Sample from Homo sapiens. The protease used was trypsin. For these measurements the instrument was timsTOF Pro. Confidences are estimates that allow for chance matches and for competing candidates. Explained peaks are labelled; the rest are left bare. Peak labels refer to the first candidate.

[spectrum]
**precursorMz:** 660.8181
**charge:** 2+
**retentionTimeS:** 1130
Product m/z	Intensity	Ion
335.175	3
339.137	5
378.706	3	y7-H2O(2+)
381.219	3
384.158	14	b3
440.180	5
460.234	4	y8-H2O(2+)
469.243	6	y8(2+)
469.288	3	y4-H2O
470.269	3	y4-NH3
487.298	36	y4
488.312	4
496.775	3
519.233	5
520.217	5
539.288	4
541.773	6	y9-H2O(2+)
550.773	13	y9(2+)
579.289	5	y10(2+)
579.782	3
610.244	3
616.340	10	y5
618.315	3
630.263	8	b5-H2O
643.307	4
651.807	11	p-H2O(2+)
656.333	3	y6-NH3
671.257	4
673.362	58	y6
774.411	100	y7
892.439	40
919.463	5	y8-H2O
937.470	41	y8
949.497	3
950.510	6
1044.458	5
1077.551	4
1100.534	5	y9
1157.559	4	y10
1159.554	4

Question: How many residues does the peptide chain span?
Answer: It contains 11 residues.

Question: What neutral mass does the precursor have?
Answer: The neutral mass is 1319.622 Da, from (m/z − 1.00728) × 2.

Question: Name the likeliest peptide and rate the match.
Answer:
#1 YGYYTGEPSKR, probability 99%

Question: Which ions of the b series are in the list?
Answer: b3.

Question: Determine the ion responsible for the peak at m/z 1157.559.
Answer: The peak at m/z 1157.559 is assigned to y10, which represents the last 10 residues (GYYTGEPSKR), charge 1+.